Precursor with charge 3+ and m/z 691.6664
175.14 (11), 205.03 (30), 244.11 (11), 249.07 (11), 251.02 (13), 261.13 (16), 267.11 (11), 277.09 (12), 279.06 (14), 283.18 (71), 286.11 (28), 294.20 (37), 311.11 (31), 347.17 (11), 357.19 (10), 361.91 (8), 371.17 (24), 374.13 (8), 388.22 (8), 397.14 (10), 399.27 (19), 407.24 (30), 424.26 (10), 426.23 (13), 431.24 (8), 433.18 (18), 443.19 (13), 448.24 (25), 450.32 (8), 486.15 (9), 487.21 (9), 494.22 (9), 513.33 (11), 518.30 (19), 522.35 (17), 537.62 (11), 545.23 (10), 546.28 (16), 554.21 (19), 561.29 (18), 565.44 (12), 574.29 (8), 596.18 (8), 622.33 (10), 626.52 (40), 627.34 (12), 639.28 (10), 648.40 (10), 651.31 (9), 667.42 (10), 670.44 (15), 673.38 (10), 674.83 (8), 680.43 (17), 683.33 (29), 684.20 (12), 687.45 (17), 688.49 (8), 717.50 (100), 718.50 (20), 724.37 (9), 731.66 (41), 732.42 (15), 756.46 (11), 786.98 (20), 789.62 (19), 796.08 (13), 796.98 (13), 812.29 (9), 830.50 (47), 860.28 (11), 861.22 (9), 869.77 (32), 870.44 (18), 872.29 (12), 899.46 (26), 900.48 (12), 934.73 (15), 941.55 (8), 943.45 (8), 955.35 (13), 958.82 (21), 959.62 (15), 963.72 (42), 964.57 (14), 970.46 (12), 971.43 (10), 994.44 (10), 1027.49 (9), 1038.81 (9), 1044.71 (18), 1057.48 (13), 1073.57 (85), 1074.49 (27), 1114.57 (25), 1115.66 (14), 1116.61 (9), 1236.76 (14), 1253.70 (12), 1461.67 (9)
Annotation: b2 = 205.03 | y2-17 = 244.11 | y2 = 261.13 | y3-18 = 371.17 | y9^2 or y4-17 = 486.15 | y5 = 574.29 | y12^2 = 626.52 | y6 = 687.45 | y6 iso1 = 688.49 | y14^2 = 731.66 | y15^2 = 796.08 | y16^2 = 869.77 | y8 = 899.46 | y8 iso1 = 900.48 | b8-18 = 941.55 | y18^2 = 963.72 | y9 = 970.46 | y10 = 1057.48 | y11 = 1114.57 | y11 iso1 = 1115.66 | y14 = 1461.67
Best hit: FGMFEPIHGSAPDIANQNK
Chance of being right: 0.99
Close rivals: n/a
Modified residues: none; Chemical formula: C92H137N25O28S; Theoretical neutral mass: 2071.9786 Da; Mass error: -0.6 ppm; Explained intensity: 23%; Backbone bonds with an ion: 13 of 18; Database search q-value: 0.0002

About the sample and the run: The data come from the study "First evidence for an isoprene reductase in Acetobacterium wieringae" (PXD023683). Recorded for this sample: organism: enrichment culture (Acetobacterium wieringae and Comamonas sp.); material: cells; medium: H2/bicarbonate minimal medium; treatment: no isoprene; time: 10 days. Proteolytic enzyme: trypsin. The fragmentation method was HCD, and the measurements were made on Orbitrap Fusion Lumos. Fragment tolerance: 0.5 m/z.